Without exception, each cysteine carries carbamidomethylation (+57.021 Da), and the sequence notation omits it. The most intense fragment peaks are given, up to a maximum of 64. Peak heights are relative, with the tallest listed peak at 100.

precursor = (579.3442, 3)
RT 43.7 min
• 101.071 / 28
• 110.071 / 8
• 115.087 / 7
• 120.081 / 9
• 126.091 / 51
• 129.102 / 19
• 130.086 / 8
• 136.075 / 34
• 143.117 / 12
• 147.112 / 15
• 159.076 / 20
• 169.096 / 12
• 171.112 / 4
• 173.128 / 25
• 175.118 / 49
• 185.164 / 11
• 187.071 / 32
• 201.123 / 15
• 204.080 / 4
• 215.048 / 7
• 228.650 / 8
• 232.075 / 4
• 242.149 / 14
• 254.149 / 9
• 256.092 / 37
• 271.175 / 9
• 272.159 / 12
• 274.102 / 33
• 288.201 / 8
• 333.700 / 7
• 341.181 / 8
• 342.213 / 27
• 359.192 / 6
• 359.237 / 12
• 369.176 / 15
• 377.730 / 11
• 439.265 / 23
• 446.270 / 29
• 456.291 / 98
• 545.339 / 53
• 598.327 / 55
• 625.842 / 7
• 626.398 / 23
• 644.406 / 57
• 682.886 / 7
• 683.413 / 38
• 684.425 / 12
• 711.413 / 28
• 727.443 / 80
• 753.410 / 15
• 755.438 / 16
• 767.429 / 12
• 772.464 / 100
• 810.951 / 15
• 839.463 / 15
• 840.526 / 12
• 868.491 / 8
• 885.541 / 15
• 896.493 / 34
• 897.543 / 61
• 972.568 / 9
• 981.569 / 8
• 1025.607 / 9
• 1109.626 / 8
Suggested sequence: VLRDNIQGITK(ac)PAIR
Reliability: 90%
Modified residues: acetylation on K11; Molecular formula: C76H134N24O22; Calculated monoisotopic mass: 1735.0105 Da; Backbone bonds with an ion: 10 of 14; Source protein: Histone H4 (H4C1, P62805); Residues: 22-36; Precursor neutral mass: 1735.011 Da; Order not fixed by the main ion series: V1-N5
Fragment matches: 101.071 is imm Q, 126.091 is imm K(ac)-NH3, 143.117 is imm K(ac), 169.096 is int. PA, 171.112 is int. GI, 175.118 is y1, 185.164 is a2, 228.650 is y4^2, 242.149 is int. IQ, 254.149 is int. TK(ac)-H2O, 271.175 is y2-NH3, 272.159 is int. TK(ac), 288.201 is y2, 342.213 is y3-NH3, 359.237 is y3, 439.265 is y4-NH3, 456.291 is y4, 598.327 is b5, 626.398 is y5, 683.413 is a6, 711.413 is b6, 727.443 is y6, 839.463 is b7, 840.526 is y7, 868.491 is a8, 896.493 is b8, 897.543 is y8, 1025.607 is y9

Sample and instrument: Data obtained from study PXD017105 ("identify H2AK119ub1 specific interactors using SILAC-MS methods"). Sample origin: Homo sapiens. Conditions of this sample: strain: HEK293T; material: nuclear extract pull-down; extract: mononucleosome pull-down, in-gel digest; bait: H2AK119ub1 mononucleosome and unmodified H2A mononucleosome mixed. The peptides come from proteins digested with trypsin. Spectra were acquired by HCD fragmentation; the instrument was Q Exactive.